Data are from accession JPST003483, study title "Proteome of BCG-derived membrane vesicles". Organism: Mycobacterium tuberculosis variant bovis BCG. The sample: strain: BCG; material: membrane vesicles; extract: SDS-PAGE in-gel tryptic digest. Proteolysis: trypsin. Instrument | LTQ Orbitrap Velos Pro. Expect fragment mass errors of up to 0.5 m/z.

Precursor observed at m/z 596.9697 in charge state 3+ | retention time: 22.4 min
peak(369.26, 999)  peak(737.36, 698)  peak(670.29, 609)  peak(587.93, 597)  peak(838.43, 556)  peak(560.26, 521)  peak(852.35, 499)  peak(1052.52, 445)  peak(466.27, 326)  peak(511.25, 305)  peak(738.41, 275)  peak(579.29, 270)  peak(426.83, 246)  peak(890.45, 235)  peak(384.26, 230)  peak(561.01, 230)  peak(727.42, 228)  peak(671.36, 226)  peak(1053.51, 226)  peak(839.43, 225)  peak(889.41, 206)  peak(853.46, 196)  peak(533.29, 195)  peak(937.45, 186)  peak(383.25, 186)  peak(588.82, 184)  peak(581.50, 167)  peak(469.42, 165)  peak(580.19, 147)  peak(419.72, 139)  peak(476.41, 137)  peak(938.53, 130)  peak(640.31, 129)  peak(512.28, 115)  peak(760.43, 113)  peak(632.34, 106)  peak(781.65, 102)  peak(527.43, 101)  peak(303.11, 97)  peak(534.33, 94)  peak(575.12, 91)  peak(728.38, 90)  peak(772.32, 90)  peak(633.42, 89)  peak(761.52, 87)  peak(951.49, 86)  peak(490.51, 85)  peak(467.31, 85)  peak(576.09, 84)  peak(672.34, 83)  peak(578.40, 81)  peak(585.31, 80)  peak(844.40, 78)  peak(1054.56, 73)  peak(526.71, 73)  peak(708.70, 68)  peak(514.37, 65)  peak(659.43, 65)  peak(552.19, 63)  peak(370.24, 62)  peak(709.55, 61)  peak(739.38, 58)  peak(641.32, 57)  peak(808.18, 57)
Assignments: 383.25 [y3 +HAR] | 511.25 [y5 +GA] | 640.31 [y6 +E] | 737.36 [y7 +P] | 369.26 [y7++] | 852.35 [y8 +D] | 426.83 [y8++] | 951.49 [y9 +V] | 476.41 [y9++] | 560.26 [y11++ +PA] | 670.29 [b6] | 384.26 [b7++ +P] | 838.43 [b8 +A] | 419.72 [b8++] | 937.45 [b9 +V] | 469.42 [b9++] | 1052.52 [b10 +D] | 526.71 [b10++] | 772.32 [b15++] | 659.43 [b13-H2O++] | 512.28 [y5 iso1] | 641.32 [y6 iso1] | 671.36 [b6 iso1] | 738.41 [y7 iso1] | 839.43 [b8 iso1] | 853.46 [y8 iso1] | 938.53 [b9 iso1] | 1053.51 [b10 iso1]
Possible sequences:
#1 RPSTLDPAVDPEGAHAR | 99%
Chemical formula: C75H121N25O26 | Mass error: -2.3 ppm | Explained intensity: 62% | Backbone bonds with an ion: 9 of 16 | Neutral mass: 1787.887 Da